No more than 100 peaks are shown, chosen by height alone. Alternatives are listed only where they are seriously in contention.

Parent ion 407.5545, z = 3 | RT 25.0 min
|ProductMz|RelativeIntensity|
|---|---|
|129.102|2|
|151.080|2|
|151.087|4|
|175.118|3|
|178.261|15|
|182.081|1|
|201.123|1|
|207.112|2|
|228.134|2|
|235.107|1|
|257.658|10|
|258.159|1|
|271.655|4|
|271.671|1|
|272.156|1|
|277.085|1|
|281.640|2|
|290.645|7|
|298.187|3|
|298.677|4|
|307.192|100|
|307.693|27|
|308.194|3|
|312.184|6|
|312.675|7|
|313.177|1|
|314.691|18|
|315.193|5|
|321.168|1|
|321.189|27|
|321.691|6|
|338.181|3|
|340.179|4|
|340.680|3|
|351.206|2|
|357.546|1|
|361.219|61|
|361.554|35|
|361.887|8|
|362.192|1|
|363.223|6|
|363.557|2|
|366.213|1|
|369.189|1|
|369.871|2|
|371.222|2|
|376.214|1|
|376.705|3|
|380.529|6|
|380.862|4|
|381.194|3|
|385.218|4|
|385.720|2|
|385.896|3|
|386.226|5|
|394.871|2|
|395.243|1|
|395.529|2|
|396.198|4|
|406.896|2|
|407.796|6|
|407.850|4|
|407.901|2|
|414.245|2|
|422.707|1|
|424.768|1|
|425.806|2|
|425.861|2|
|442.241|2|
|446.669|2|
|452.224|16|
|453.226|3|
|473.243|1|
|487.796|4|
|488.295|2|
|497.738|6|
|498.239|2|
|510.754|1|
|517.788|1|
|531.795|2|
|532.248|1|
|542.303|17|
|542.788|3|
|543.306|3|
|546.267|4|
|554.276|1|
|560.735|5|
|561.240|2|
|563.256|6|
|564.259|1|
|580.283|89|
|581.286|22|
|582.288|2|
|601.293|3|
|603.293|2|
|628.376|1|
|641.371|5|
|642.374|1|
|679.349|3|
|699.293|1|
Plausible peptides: {"ASRNIVQNYR": "near certain, 99%"}
Modifications: none
Formula: C51H85N19O16
Calculated monoisotopic mass: 1219.6422 Da
Error: -0.4 ppm
Share of listed intensity explained: 37%
Bonds covered: 6 of 9
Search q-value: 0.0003
Source protein: Sideroflexin-3 (SFXN3, Q9BWM7)
Position in protein: 45-54
Order not fixed by the main ion series: A1-S2, R3-I5
What each peak is:
y4 580.283
b6^2 321.189
y4 13C 581.286
b5 542.303
y3 452.224
y4^2 290.645
b6-NH3^2 312.675
b6-H2O^2 312.184
b6^2 13C 321.691
y4-NH3 563.256
b6 641.371
b7^2 385.218
b5^2 271.655
y5^2 340.179
y1 175.118
b5 13C 543.306
b7-NH3^2 376.705
y2 338.181
y3 13C 453.226
y5 679.349
y5^2 13C 340.680
y8^2 531.795
y4 13C2 582.288
b8^2 442.241
b7^2 13C 385.720
b5^2 13C 272.156
b6 13C 642.374
b6-NH3^2 13C 313.177
y4-NH3 13C 564.259
b7-H2O^2 376.214

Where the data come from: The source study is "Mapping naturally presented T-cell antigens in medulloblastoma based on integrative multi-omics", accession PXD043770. Sampled organism(s): Homo sapiens. Conditions of this sample: material: brain tumor tissue; clinical group: medulloblastoma; extract: HLA class I immunoprecipitation (W6/32). The workflow contained no protease digestion step. Fragmentation: CID; instrument: Orbitrap Fusion Lumos.